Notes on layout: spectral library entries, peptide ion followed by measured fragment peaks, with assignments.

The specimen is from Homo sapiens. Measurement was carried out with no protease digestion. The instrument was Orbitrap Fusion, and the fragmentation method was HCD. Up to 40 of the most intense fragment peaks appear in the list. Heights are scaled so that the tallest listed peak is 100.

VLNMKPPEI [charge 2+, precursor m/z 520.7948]
[893.471, 5],[828.428, 28] (y7),[815.426, 18]
[794.403, 71],[679.378, 6],[583.345, 7] (y5)
[550.335, 27],[491.214, 7],[455.250, 41] (y4)
[455.214, 7],[428.748, 6],[365.117, 7]
[362.171, 7],[358.197, 7] (y3),[342.130, 8]
[340.198, 6],[301.060, 6],[299.062, 10]
[251.150, 5],[247.144, 32],[245.077, 8]
[227.176, 8],[227.114, 36],[227.103, 5]
[219.149, 66],[213.160, 17] (b2),[211.144, 8]
[209.103, 5],[199.181, 13],[185.165, 26] (a2)
[183.149, 7],[146.615, 10],[146.607, 7]
[136.076, 8],[132.102, 11] (y1),[129.102, 19]
[120.081, 100],[110.071, 23],[86.096, 60] (immonium L/I)
[84.081, 13] (immonium K-NH3)
Certainty: 0.99

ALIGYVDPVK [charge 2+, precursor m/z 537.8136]
[944.468, 14],[926.457, 7],[890.498, 41] (y8)
[843.420, 32],[830.409, 8],[825.410, 19]
[815.424, 6],[777.414, 63] (y7),[742.373, 19]
[720.392, 12] (y6),[629.289, 40],[557.329, 8] (y5)
[529.281, 13],[520.276, 34],[463.733, 31]
[445.753, 25] (y8++),[385.220, 10],[343.234, 24] (y3)
[301.060, 10],[299.062, 14],[298.213, 8] (b3)
[233.150, 22],[217.137, 10],[215.139, 6]
[197.129, 6] (int. PV),[187.144, 6],[185.129, 27] (b2)
[173.129, 6],[169.134, 8] (int. PV-CO),[157.134, 31] (a2)
[147.113, 8] (y1),[136.076, 16] (immonium Y),[132.102, 16]
[129.102, 14] (y1-H2O),[120.081, 13],[118.086, 6]
[110.071, 9],[86.096, 100] (immonium L/I),[84.081, 13] (immonium K-NH3)
[84.044, 6]
Certainty: 0.99